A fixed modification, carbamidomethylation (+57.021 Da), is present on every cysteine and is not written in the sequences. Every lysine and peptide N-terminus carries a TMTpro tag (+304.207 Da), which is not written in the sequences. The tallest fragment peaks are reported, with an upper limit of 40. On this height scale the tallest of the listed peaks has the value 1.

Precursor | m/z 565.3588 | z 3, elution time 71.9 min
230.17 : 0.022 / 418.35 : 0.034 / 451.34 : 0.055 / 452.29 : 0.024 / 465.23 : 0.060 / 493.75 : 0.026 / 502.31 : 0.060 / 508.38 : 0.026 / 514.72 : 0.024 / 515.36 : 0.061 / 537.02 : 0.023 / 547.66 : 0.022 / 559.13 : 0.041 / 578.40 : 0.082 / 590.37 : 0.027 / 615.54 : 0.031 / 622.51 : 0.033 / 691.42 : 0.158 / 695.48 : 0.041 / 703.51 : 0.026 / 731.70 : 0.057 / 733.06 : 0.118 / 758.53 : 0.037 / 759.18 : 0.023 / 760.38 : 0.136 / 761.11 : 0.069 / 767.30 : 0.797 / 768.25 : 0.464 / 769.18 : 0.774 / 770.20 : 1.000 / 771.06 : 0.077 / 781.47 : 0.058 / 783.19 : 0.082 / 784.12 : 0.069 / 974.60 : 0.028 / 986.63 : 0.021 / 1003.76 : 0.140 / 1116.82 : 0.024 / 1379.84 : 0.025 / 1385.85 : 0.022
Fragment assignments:
y6	1003.76
y6++	502.31
y7	1116.82
y7++	559.13
y8++	615.54
b1	465.23
b2	578.40
b3	691.42
b6	974.60
b8++	760.38
y2-NH3	590.37
y3-NH3	703.51
y6-NH3	986.63
Best hit: CIIPSVIKR
Reliability: very high
Monoisotopic mass: 1693.0570 Da
Precursor error: -1.4 ppm
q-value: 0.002
Taxon: Homo sapiens

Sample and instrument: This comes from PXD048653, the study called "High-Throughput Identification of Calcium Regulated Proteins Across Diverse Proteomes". Biological source: Homo sapiens. Recorded for this sample: strain: HEK293T; material: cell lysate, soluble fraction after heating; treatment: thermal gradient 42-62 °C (PISA); fraction: 3. Digestion of the proteins employed trypsin. Mass spectrometer Orbitrap Eclipse, fragmentation CID. Expect fragment mass errors of up to 0.5 m/z.